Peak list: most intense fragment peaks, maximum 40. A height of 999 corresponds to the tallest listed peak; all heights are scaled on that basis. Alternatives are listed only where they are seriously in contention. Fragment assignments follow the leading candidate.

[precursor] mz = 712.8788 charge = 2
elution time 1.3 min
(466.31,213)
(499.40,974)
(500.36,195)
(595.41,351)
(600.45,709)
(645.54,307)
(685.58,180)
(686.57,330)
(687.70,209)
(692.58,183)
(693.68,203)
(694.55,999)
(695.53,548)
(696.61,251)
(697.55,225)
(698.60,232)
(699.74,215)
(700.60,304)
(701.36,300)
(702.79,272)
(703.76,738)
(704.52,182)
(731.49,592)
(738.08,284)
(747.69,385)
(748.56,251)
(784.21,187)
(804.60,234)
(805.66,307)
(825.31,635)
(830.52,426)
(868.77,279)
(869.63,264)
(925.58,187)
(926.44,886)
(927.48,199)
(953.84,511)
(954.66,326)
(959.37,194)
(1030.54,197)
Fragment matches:
y5	499.40
y6	600.45
y7	731.49
y8	830.52
y10	1030.54
b5	466.31
b6	595.41
b7	694.55
b9	926.44
parent-H2O^2+	703.76
y5 isotope	500.36
b7 isotope	695.53
b9 isotope	927.48
Suggested sequence: [Gln->pyro-Glu]-QLGIAEVMTPGGIR [probable]
Mods: cyclisation to pyroglutamate on the N-terminus
Elemental formula: C62H105N17O19S
Mass error: -4.4 ppm
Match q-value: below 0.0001
Measured neutral mass: 1423.743 Da
Order not fixed by the main ion series: Q1-I4, P10-R14

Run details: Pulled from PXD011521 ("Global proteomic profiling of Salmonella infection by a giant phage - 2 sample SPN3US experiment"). The sample was digested using trypsin. Data were collected on LTQ Orbitrap Velos. The fragment scans are low resolution (about ±0.5 m/z).